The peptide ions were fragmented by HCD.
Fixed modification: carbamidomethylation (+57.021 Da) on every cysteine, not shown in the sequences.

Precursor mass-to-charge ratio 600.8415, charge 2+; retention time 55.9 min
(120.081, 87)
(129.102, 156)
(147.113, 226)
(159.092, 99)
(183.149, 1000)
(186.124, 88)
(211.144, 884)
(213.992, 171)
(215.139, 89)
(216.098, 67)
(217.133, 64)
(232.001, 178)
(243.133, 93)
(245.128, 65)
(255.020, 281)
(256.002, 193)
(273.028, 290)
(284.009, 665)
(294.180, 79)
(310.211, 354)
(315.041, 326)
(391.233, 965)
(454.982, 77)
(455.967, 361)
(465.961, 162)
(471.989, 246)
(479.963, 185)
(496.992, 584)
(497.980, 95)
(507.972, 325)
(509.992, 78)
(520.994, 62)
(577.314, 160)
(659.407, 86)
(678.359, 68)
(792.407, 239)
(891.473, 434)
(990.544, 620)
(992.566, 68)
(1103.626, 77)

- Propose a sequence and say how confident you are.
  1. PLVVNTWPFK (confidence 0.99)

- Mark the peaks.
  120.081  immonium F
129.102  y1-H2O
147.113  y1
159.092  immonium W
183.149  a2
211.144  b2
216.098  int. NT
217.133  int. PF-CO
245.128  int. PF
294.180  y2
310.211  b3
391.233  y3
577.314  y4
678.359  y5
792.407  y6
891.473  y7
990.544  y8
1103.626  y9